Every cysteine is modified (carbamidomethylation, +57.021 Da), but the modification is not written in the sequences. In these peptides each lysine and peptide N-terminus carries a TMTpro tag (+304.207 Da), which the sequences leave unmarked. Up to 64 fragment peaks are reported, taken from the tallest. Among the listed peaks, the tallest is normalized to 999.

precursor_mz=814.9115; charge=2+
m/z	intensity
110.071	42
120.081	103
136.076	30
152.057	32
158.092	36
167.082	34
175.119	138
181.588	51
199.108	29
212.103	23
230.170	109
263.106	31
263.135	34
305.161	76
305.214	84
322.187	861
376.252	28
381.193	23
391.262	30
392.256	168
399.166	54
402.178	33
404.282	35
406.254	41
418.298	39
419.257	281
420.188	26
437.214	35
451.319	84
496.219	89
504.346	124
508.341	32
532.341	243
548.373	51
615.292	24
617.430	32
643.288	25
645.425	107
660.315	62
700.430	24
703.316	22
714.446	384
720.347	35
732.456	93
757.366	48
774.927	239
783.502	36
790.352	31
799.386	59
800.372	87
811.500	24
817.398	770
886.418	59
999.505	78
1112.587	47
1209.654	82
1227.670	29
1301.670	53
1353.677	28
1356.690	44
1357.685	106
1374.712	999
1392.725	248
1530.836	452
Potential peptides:
1) NIIS(ph)PPWDFR - secure
Formula: C67[13C]7H111N16[15N]2O21P
Monoisotopic mass: 1627.8084 Da
Error: +0.0 ppm
Share of listed intensity explained: 54%
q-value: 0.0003
Protein match: Cell division cycle protein 16 homolog (Cdc16, Q8R349)
Residues: 557-566
Neutral mass: 1627.808 Da
Stretches of unproven order: P6-W7
Identified fragments:
y2 322.187
y6 817.398
b4-H3PO4 714.446
b1 419.257
b2 532.341
y1 175.119
a2 504.346
b3 645.425
Imm-F 120.081
internal PPWD 496.219
y6-NH3 800.372
intact tag 305.214
b8-H3PO4 1209.654
y8-H3PO4 999.505
y2-NH3 305.161
y7-H3PO4 886.418
y6-H2O 799.386
internal PWD 399.166
y9-H3PO4 1112.587
y1-NH3 158.092
y5 720.347
y3 437.214
a3 617.430
a1 391.262
y3-NH3 420.188
internal PPWDF 643.288
b5-H3PO4 811.500
internal PPW 381.193
y5-NH3 703.316

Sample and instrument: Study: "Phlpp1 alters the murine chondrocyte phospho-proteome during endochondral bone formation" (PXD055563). Sample organism: Mus musculus. Experimental condition: material: chondrocytes; extract: phosphopeptide enriched (Fe-NTA); fraction: 04. Proteolytic enzyme: trypsin. Acquired on Orbitrap Fusion Lumos.